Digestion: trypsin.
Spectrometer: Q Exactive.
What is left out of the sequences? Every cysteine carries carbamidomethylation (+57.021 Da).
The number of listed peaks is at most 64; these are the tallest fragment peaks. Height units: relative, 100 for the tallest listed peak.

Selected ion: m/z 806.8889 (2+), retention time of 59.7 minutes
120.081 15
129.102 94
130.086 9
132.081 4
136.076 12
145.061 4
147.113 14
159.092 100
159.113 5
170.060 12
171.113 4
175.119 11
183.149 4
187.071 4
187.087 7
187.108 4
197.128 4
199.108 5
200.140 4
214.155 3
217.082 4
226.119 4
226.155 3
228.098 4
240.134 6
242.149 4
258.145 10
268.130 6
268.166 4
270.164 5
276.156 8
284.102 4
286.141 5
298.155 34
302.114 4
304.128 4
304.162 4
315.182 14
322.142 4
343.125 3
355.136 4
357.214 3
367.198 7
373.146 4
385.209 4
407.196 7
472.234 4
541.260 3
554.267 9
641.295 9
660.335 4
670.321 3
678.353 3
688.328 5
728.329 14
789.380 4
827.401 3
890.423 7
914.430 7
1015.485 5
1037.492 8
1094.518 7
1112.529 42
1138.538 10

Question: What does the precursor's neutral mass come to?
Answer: Using (m/z − 1.00728) × 2, the mass is 1611.763 Da.

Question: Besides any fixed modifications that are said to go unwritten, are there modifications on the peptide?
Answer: No.

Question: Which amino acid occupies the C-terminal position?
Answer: The residue is lysine (K).

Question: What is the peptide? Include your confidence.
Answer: ADWKPTSVSSFMEK
Confidence in the match: 0.99

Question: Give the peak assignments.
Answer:
159.092  imm W
129.102  y1-H2O
1112.529  y10
120.081  imm F
728.329  y6
147.113  y1
315.182  internal-WK
258.145  y2-H2O
641.295  y5
554.267  y4
130.086  y1-NH3
276.156  y2
407.196  y3
1094.518  y10-H2O
914.430  y8
268.130  internal-PTS-H2O
1015.485  y9
159.113  internal-SV-CO
199.108  internal-PT
286.141  internal-PTS
385.209  internal-PTSV
171.113  internal-PT-CO
355.136  b3-H2O
302.114  internal-DW
187.071  b2
187.108  internal-SV
304.128  internal-SSF-H2O
322.142  internal-SSF
226.155  internal-KP
827.401  y7

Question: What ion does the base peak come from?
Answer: That peak, m/z 159.092, is imm W: the immonium ion of tryptophan.

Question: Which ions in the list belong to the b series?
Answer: b2.

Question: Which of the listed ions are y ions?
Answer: y1, y2, y3, y4, y5, y6, y7, y8, y9 and y10.

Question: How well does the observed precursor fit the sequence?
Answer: That is an error of +1.8 ppm, since the calculated m/z is 806.8874.